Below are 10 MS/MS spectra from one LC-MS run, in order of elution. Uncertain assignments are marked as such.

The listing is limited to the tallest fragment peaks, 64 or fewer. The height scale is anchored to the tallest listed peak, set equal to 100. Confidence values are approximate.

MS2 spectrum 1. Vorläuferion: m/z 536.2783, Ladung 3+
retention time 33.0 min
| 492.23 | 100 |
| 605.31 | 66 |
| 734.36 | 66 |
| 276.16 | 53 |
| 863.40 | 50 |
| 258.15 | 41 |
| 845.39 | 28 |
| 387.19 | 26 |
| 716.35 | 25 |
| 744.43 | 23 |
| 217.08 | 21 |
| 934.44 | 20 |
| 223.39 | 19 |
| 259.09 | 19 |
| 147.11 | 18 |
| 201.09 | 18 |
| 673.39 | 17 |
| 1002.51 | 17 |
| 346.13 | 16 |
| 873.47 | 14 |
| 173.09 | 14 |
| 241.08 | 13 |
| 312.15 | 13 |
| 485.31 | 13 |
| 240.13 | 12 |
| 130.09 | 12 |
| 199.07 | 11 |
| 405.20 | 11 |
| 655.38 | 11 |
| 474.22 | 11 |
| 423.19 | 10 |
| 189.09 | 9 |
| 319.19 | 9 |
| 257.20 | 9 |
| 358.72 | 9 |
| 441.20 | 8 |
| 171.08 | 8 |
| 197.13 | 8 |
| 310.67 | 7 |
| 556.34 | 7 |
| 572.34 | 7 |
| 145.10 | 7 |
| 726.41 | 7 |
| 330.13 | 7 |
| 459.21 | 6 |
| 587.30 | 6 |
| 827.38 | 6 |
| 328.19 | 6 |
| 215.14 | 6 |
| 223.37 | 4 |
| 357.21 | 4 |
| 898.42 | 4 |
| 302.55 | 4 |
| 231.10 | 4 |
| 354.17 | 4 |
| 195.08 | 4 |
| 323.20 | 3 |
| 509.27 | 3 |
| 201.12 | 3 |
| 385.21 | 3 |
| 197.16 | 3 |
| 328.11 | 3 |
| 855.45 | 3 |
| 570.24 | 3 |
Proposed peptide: no peptide assigned

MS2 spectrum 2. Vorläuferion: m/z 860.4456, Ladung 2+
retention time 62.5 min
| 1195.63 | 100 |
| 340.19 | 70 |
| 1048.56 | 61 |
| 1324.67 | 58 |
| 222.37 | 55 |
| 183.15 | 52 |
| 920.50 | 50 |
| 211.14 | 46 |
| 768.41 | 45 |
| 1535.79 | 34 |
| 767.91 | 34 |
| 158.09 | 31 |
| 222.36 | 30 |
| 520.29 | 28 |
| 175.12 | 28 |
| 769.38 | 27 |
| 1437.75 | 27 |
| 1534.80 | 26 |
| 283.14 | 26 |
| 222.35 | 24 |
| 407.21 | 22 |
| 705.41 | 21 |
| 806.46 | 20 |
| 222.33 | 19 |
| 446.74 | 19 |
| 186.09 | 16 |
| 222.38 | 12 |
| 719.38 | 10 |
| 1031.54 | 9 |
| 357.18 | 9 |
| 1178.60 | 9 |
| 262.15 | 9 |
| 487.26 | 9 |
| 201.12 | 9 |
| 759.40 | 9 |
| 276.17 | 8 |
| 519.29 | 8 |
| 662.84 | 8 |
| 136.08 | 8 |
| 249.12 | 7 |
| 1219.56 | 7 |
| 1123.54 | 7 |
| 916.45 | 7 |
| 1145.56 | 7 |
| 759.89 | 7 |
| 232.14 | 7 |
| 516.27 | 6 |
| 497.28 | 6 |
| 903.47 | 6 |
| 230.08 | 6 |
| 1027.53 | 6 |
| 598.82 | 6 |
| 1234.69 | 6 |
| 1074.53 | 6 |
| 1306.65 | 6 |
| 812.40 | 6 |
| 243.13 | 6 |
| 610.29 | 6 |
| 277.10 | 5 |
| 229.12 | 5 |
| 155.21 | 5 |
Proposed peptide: NAPLEFQNTK[+57.0215]LMTR
Confidence: strong, 90%
Molecular formula: C74H122N22O23S | Mass error: -0.4 ppm | Intensity explained: 72% | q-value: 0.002
Interpreted peaks:
| m/z | ion |
|---|---|
| 158.09 | a2 |
| 175.12 | y1 |
| 183.15 | internal-PL-CO |
| 186.09 | b2 |
| 211.14 | internal-PL |
| 243.13 | internal-LE |
| 276.17 | y2 |
| 283.14 | b3 |
| 340.19 | internal-PLE |
| 407.21 | y3 |
| 487.26 | internal-PLEF |
| 516.27 | y8-NH3^2 |
| 520.29 | y4 |
| 662.84 | y10^2 |
| 705.41 | y5 |
| 719.38 | y11^2 |
| 759.40 | y12-NH3^2 |
| 767.91 | y12^2 |
| 768.41 | y12^2 iso1 |
| 806.46 | y6 |
| 903.47 | y7-NH3 |
| 920.50 | y7 |
| 1031.54 | y8-NH3 |
| 1048.56 | y8 |
| 1178.60 | y9-NH3 |
| 1195.63 | y9 |
| 1306.65 | y10-H2O |
| 1324.67 | y10 |
| 1437.75 | y11 |
| 1534.80 | y12 |
| 1535.79 | y12 iso1 |

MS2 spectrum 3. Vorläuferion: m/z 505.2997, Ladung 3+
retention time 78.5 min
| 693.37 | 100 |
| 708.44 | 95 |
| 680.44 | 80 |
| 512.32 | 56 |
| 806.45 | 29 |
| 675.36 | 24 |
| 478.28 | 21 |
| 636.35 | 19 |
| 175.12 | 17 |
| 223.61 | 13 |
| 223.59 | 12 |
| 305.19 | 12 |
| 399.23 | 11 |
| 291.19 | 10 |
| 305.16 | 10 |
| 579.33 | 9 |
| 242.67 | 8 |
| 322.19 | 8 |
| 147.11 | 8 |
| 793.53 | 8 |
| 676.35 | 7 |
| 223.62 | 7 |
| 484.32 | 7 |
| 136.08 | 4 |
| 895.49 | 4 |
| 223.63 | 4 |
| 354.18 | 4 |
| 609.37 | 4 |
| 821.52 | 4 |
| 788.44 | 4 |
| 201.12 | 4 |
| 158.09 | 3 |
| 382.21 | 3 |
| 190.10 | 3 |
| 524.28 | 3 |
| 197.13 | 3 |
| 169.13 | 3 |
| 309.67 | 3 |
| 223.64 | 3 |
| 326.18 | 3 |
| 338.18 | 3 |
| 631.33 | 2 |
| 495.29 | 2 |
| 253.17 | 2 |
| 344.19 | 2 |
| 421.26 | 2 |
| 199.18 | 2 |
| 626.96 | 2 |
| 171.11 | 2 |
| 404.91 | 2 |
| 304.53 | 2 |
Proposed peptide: VR[+14.0157]ELPVIGGTGVFR
Confidence: moderate, 80%
Other possibilities: VRE[+14.0157]LPVIGGTGVFR (very weak, 5%)
The fragments leave the site open.
Interpreted peaks (best match):
| m/z | ion |
|---|---|
| 158.09 | y1-NH3 |
| 169.13 | internal-PV-CO |
| 171.11 | internal-IG |
| 175.12 | y1 |
| 197.13 | internal-PV |
| 253.17 | b2-NH3 |
| 305.16 | y2-NH3 |
| 305.19 | b5^2 |
| 309.67 | y6-H2O^2 |
| 322.19 | y2 |
| 338.18 | y7-H2O^2 |
| 382.21 | b3-NH3 |
| 399.23 | b3 |
| 421.26 | y3 |
| 478.28 | y4 |
| 484.32 | a4 |
| 495.29 | b4-NH3 |
| 512.32 | b4 |
| 579.33 | y5 |
| 609.37 | b5 |
| 636.35 | y6 |
| 675.36 | y7-H2O |
| 680.44 | a6 |
| 693.37 | y7 |
| 708.44 | b6 |
| 788.44 | y8-H2O |
| 793.53 | a7 |
| 806.45 | y8 |
| 821.52 | b7 |

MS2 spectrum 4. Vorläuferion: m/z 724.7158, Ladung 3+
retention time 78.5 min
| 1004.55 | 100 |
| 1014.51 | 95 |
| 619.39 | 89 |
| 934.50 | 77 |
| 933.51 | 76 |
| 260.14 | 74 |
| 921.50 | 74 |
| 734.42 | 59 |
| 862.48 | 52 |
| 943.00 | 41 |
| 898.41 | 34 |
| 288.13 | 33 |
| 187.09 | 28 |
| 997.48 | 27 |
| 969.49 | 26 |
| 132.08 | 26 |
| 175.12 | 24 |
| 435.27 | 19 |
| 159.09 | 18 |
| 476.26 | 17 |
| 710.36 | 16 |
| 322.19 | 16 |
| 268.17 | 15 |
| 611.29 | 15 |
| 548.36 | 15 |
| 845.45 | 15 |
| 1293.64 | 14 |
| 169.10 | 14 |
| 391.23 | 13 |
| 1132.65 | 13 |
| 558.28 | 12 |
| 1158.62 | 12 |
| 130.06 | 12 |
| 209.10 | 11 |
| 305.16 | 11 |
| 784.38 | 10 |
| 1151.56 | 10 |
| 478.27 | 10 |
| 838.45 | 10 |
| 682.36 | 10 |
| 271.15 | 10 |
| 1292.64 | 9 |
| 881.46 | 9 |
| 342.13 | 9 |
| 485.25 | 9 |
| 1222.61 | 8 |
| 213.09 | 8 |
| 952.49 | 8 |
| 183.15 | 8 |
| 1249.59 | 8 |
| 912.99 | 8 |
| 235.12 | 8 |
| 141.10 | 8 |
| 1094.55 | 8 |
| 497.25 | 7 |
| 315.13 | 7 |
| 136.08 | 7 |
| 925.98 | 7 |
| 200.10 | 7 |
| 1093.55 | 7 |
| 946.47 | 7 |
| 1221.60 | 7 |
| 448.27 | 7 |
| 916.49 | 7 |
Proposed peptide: TWGGRPENVK[+43.0058]AAQDALLFR
Confidence: strong, 90%
Molecular formula: C96H150N30O28 | Mass error: +0.9 ppm | Intensity explained: 65% | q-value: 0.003
Interpreted peaks:
| m/z | ion |
|---|---|
| 159.09 | Imm-W |
| 175.12 | y1 |
| 200.10 | internal-AQ |
| 260.14 | a2 |
| 271.15 | internal-GGR |
| 288.13 | b2 |
| 305.16 | y2-NH3 |
| 315.13 | internal-AQD |
| 322.19 | y2 |
| 435.27 | y3 |
| 497.25 | internal-RPEN |
| 548.36 | y4 |
| 558.28 | b5 |
| 619.39 | y5 |
| 734.42 | y6 |
| 784.38 | b7 |
| 845.45 | y7-NH3 |
| 862.48 | y7 |
| 898.41 | b8 |
| 916.49 | y8-NH3 |
| 925.98 | b17^2 |
| 933.51 | y8 |
| 934.50 | y17-NH3^2 |
| 943.00 | y17^2 |
| 969.49 | a9 |
| 997.48 | b9 |
| 1004.55 | y9 |
| 1151.56 | b10-NH3 |
| 1158.62 | y10-NH3 |
| 1221.60 | b11-H2O |
| 1222.61 | b11-NH3 |
| 1292.64 | b12-H2O |
| 1293.64 | b12-NH3 |

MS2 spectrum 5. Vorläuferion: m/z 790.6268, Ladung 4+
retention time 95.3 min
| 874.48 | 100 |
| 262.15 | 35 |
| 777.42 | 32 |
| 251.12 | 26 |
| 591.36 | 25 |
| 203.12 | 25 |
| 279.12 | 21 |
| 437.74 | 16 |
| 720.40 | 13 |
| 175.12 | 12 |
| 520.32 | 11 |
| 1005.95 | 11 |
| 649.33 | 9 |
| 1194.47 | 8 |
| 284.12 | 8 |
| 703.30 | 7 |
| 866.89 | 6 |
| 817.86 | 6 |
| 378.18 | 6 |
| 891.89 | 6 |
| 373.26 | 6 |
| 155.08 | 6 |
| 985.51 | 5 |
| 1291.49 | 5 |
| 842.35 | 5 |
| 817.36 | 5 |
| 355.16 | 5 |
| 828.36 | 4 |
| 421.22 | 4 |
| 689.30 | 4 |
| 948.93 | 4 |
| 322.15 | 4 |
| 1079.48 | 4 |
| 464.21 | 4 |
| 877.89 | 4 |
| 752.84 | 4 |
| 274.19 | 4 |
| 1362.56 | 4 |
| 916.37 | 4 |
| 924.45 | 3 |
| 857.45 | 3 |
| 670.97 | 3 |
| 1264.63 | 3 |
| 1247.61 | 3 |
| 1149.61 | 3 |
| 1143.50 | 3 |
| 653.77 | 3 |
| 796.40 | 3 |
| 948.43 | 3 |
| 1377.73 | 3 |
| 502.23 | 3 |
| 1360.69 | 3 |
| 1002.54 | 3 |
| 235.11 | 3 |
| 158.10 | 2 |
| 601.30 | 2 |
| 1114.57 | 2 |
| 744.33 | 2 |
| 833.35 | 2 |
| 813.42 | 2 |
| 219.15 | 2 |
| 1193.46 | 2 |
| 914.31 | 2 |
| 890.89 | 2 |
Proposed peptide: FMVFACSDSRVCPSH[+15.9949]VLDFQPGEAFVVR
Confidence: moderate, 75%
Other possibilities: FMVFACSDSRVCP[+15.9949]SHVLDFQPGEAFVVR (very weak, 20%); FM[+15.9949]VFACSDSRVCPSHVLDFQPGEAFVVR (very weak, 5%)
The fragments leave the site open.
Interpreted peaks (best match):
| m/z | ion |
|---|---|
| 155.08 | internal-PG |
| 175.12 | y1 |
| 251.12 | a2 |
| 274.19 | y2 |
| 279.12 | b2 |
| 284.12 | internal-PGE |
| 355.16 | internal-PGEA |
| 373.26 | y3 |
| 378.18 | b3 |
| 437.74 | y8^2 |
| 502.23 | internal-PGEAF |
| 520.32 | y4 |
| 591.36 | y5 |
| 601.30 | internal-PGEAFV |
| 670.97 | b18^3 |
| 720.40 | y6 |
| 777.42 | y7 |
| 833.35 | b15-H2O^2 |
| 842.35 | b15^2 |
| 857.45 | y8-NH3 |
| 874.48 | y8 |
| 891.89 | b16^2 |
| 948.43 | b17^2 |
| 948.93 | b17^2 iso1 |
| 985.51 | y9-NH3 |
| 1002.54 | y9 |
| 1005.95 | b18^2 |
| 1079.48 | b19^2 |
| 1143.50 | b20^2 |
| 1149.61 | y10 |
| 1247.61 | y11-NH3 |
| 1264.63 | y11 |
| 1360.69 | y12-NH3 |

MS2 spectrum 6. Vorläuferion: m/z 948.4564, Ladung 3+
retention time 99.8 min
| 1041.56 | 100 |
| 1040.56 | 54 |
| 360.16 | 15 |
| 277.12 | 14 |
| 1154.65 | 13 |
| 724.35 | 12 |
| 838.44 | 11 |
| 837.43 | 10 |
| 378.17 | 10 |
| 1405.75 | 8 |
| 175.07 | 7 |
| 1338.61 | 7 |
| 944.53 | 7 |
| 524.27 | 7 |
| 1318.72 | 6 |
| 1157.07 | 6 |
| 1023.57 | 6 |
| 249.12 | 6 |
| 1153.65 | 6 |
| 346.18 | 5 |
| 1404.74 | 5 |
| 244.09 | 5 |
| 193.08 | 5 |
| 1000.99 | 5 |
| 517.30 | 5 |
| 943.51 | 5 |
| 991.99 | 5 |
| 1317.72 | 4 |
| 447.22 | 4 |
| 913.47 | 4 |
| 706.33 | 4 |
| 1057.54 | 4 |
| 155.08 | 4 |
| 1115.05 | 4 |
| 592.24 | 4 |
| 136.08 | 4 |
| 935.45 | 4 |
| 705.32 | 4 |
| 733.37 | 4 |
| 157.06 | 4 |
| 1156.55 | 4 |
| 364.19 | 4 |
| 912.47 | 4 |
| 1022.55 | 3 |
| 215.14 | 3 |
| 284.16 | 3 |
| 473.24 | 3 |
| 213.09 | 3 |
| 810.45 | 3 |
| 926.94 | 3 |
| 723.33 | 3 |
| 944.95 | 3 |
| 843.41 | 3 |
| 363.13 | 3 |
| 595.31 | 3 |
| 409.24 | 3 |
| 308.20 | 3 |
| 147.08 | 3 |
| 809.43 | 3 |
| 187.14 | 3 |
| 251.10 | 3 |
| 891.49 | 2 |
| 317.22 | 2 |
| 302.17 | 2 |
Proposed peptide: GPLNNW[+31.9898]ATHLSDPLHTTIIDTFSSSS
Confidence: very weak, 30%
Other possibilities: other (moderate, 70%)
Interpreted peaks:
| m/z | ion |
|---|---|
| 155.08 | b2 |
| 175.07 | y2-H2O |
| 193.08 | y2 |
| 843.41 | b15^2 |
| 935.45 | b17-H2O^2 |
| 991.99 | b18-H2O^2 |
| 1000.99 | b18^2 |
| 1057.54 | b19^2 |
| 1115.05 | b20^2 |
| 1157.07 | b21-NH3^2 |
| 1338.61 | b12 |

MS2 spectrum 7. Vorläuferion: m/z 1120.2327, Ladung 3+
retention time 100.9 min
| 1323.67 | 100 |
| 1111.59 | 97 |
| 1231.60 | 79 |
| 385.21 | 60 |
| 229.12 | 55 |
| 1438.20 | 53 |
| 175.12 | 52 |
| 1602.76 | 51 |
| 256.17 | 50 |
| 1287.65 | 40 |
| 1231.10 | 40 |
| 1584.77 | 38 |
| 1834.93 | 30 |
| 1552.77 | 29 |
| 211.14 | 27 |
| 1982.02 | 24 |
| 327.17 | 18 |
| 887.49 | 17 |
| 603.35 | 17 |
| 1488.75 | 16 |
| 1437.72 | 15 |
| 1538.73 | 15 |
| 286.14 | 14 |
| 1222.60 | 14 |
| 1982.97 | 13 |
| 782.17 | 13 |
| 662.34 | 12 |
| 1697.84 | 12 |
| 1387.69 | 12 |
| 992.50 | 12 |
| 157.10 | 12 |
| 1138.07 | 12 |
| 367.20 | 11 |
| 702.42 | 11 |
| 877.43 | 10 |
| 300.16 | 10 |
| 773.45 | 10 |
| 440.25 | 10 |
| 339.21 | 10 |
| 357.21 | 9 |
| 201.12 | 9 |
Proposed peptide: GVVEVMEAIGEGHVFHLLDPDSHNAVSLLDR selected as M+3
Confidence: strong, 90%
Molecular formula: C147H231N41O47S | Intensity explained: 41%
Interpreted peaks:
| m/z | ion |
|---|---|
| 157.10 | b2 |
| 175.12 | y1 |
| 256.17 | b3 |
| 300.16 | internal-IGE |
| 357.21 | a4 |
| 367.20 | b4-H2O |
| 385.21 | b4 |
| 603.35 | y5 |
| 662.34 | y12^2 |
| 702.42 | y6 |
| 773.45 | y7 |
| 887.49 | y8 |
| 1111.59 | y10 |
| 1323.67 | y12 |

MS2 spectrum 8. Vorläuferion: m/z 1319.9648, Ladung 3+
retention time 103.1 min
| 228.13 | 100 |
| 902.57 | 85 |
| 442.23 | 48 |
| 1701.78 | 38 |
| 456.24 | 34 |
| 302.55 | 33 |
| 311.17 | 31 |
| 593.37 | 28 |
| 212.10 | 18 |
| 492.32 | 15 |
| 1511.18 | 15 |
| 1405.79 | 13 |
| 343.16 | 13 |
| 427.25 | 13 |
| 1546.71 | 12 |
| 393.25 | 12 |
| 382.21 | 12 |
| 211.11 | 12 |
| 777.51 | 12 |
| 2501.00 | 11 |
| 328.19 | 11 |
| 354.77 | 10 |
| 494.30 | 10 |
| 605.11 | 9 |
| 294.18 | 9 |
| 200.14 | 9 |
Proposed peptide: VQVDIPNVAPEENEDDEDGEKNDSESSIPLVVTVFK selected as M+1
Confidence: strong, 90%
Molecular formula: C169H266N42O67 | Intensity explained: 83% | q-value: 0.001
Interpreted peaks:
| m/z | ion |
|---|---|
| 200.14 | a2 |
| 211.11 | b2-NH3 |
| 212.10 | internal-PN |
| 228.13 | b2 |
| 294.18 | y2 |
| 311.17 | internal-PNV |
| 328.19 | internal-VDI |
| 343.16 | internal-QVD |
| 382.21 | internal-PNVA |
| 393.25 | y3 |
| 442.23 | b4 |
| 456.24 | internal-QVDI |
| 494.30 | y4 |
| 593.37 | y5 |
| 902.57 | y8 |
| 1405.79 | y13 |
| 1511.18 | y27^2 |
| 1546.71 | y28^2 |
| 1701.78 | y31^2 |

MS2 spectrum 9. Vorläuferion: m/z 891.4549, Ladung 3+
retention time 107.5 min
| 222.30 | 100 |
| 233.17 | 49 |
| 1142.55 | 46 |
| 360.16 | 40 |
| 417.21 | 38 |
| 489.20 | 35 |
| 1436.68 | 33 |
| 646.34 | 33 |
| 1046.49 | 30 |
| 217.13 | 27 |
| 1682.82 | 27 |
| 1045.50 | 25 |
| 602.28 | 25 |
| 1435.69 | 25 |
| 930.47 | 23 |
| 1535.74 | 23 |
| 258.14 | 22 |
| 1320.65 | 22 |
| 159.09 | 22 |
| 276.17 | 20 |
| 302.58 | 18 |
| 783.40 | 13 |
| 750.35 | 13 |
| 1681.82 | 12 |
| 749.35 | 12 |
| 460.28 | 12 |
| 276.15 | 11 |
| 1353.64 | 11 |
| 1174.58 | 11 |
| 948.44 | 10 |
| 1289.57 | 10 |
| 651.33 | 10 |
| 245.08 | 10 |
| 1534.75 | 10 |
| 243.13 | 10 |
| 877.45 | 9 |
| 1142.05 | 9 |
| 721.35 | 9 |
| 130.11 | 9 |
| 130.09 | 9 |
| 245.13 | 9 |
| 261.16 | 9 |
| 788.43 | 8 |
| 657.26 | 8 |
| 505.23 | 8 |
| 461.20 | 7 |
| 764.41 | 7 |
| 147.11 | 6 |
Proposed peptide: LFKPFDELFVDFKDFHGEALEK selected as M+1
Confidence: very strong, 99%
Molecular formula: C129H183N27O35 | Intensity explained: 63% | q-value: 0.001
Interpreted peaks:
| m/z | ion |
|---|---|
| 130.09 | y1-NH3 |
| 147.11 | y1 |
| 233.17 | a2 |
| 258.14 | y2-H2O |
| 261.16 | b2 |
| 276.15 | y2 |
| 360.16 | internal-PFD |
| 460.28 | y4 |
| 489.20 | internal-PFDE |
| 505.23 | internal-FDEL |
| 602.28 | internal-PFDEL |
| 646.34 | y6 |
| 749.35 | internal-PFDELF |
| 750.35 | internal-PFDELF iso1 |
| 783.40 | y7 |
| 877.45 | b7 |
| 930.47 | y8 |
| 1045.50 | y9 |
| 1046.49 | y9 iso1 |
| 1142.05 | b19^2 |
| 1142.55 | b19^2 iso1 |
| 1320.65 | y11 |
| 1435.69 | y12 |
| 1436.68 | y12 iso1 |
| 1534.75 | y13 |
| 1535.74 | y13 iso1 |
| 1681.82 | y14 |
| 1682.82 | y14 iso1 |

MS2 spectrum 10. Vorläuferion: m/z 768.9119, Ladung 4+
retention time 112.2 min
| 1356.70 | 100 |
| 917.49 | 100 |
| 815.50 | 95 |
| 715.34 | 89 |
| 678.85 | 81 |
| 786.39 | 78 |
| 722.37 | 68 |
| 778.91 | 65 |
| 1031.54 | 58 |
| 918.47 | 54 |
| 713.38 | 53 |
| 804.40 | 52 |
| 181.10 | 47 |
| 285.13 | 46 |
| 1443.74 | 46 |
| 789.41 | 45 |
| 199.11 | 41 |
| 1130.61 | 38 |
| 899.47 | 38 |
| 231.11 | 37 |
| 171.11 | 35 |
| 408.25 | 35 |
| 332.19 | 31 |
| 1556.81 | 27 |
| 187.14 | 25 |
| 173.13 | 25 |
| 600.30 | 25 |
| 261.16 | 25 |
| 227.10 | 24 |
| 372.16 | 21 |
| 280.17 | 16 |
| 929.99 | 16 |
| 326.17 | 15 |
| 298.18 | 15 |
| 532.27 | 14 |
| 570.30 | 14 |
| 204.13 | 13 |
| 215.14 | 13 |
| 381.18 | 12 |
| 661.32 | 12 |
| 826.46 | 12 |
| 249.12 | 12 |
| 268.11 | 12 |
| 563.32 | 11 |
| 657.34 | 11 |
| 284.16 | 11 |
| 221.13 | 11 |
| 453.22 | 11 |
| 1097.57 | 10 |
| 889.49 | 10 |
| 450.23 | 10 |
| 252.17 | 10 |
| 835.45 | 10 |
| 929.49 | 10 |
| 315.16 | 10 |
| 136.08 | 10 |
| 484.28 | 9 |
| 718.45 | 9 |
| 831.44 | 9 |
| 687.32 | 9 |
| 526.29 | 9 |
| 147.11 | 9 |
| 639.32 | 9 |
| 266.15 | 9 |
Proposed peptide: FHSVVSFLPTVSTILSPEVIEKEAEAGGK selected as M+1
Confidence: very strong, 99%
Molecular formula: C140H223N33O44 | Intensity explained: 70% | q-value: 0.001
Interpreted peaks:
| m/z | ion |
|---|---|
| 147.11 | y1 |
| 171.11 | internal-PT-CO |
| 181.10 | internal-PT-H2O |
| 187.14 | internal-TI-CO |
| 199.11 | internal-PT |
| 204.13 | y2 |
| 215.14 | internal-TI |
| 227.10 | internal-PE |
| 261.16 | y3 |
| 280.17 | internal-PTV-H2O |
| 285.13 | b2 |
| 298.18 | internal-PTV |
| 315.16 | y4-NH3 |
| 326.17 | internal-PEV |
| 332.19 | y4 |
| 372.16 | b3 |
| 450.23 | b8-H2O^2 |
| 453.22 | b4-H2O |
| 532.27 | y6 |
| 570.30 | b5 |
| 639.32 | b6-H2O |
| 657.34 | b6 |
| 661.32 | y7 |
| 678.85 | y13^2 |
| 722.37 | y14^2 |
| 778.91 | y15^2 |
| 786.39 | b7-H2O |
| 789.41 | y8 |
| 804.40 | b7 |
| 835.45 | y16^2 |
| 889.49 | a8 |
| 899.47 | b8-H2O |
| 917.49 | b8 |
| 929.49 | y18^2 |
| 929.99 | y18^2 iso1 |
| 1031.54 | y10 |
| 1097.57 | b10-H2O |
| 1130.61 | y11 |
| 1356.70 | y13 |
| 1443.74 | y14 |
| 1556.81 | y15 |

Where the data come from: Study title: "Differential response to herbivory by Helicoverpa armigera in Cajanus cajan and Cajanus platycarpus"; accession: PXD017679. The specimen is from Cajanus cajan. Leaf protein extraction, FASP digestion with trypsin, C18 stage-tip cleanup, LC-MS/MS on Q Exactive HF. Protein digestion was performed with trypsin. The data come from Q Exactive HF.